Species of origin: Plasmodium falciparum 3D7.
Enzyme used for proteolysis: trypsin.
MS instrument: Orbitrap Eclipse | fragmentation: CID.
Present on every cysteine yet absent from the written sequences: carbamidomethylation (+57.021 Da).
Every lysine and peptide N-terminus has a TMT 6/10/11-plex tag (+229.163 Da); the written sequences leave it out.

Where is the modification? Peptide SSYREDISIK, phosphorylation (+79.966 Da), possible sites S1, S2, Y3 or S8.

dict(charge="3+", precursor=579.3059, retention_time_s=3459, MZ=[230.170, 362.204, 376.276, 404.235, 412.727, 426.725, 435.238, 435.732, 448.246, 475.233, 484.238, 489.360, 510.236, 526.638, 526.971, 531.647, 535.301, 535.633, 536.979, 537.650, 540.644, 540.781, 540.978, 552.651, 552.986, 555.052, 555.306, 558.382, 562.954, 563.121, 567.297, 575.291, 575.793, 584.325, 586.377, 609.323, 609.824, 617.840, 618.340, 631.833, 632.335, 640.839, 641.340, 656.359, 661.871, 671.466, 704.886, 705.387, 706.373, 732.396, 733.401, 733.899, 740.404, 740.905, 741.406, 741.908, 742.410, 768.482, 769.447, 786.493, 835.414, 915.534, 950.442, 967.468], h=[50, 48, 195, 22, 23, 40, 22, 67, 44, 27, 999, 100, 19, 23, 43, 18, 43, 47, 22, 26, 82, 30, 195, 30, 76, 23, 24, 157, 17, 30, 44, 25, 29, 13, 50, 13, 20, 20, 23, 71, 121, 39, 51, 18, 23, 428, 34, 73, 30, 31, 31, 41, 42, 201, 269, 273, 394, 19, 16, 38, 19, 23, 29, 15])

The modified residue is S8: SSYREDIS[Phospho]IK. b4++ at 362.204, b6++ at 484.238 and b3 at 567.297: consistent with S8, not with Y3. ion(s): b4++ at 362.204, b6++ at 484.238 and b3 at 567.297 | fits: S8 | does not fit: S2. Modification at S8 explains b4++ at 362.204, b6++ at 484.238 and b3 at 567.297; modification at S1 does not.

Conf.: 0.99
Annotation: 484.238 (b6++), 671.466 (y4-H3PO4), 376.276 (y1), 558.382 (y3-H3PO4), 489.360 (y2), 705.387 (b4-H2O), 631.833 (b9-H3PO4++), 230.170 (cleaved tag), 362.204 (b4++), 567.297 (b3), 426.725 (b5++), 786.493 (y5-H3PO4), 706.373 (b4-NH3), 540.781 (b7++), 575.793 (b8-H3PO4++ isotope), 950.442 (b6-NH3), 475.233 (b6-H2O++), 575.291 (b8-H3PO4++), 915.534 (y6-H3PO4), 404.235 (b2), 835.414 (b5-NH3), 656.359 (y3), 769.447 (y4), 967.468 (b6)